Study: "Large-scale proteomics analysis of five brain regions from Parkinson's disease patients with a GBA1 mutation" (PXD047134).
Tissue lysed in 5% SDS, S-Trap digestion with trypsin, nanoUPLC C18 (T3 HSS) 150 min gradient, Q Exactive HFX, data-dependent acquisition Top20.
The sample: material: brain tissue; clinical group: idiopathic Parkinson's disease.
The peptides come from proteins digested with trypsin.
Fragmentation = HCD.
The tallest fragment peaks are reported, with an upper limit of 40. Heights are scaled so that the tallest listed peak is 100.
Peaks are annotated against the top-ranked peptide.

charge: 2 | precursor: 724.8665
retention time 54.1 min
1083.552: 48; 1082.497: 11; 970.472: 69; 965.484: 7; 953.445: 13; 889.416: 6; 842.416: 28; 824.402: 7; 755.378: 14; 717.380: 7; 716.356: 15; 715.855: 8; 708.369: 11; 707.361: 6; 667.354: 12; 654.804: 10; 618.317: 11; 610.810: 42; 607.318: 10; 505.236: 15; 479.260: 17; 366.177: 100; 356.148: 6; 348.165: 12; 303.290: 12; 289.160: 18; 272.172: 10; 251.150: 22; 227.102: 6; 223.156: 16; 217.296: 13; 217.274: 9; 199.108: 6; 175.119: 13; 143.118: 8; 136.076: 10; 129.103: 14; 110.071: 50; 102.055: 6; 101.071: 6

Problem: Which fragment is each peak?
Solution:
175.119 → y1
289.160 → y2
505.236 → y4
618.317 → y5
755.378 → y6
842.416 → y7
970.472 → y8
1083.552 → y9
610.810 → y10^2
667.354 → y11^2
366.177 → b3
479.260 → b4
607.318 → b5
824.402 → y7-H2O
953.445 → y8-NH3
348.165 → b3-H2O
715.855 → p-H2O^2
716.356 → p-NH3^2
223.156 → LH-CO internal
251.150 → LH internal
101.071 → imm Q
102.055 → imm E
110.071 → imm H

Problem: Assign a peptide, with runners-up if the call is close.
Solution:
  DLHIQSHISENR	99%

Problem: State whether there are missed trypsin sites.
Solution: No, none.

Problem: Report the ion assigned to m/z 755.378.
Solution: The annotation at m/z 755.378 is y6, which stands for the last 6 residues (HISENR), charge 1+.

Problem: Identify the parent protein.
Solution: Guanine deaminase (GDA, Q9Y2T3), residues 234 to 245.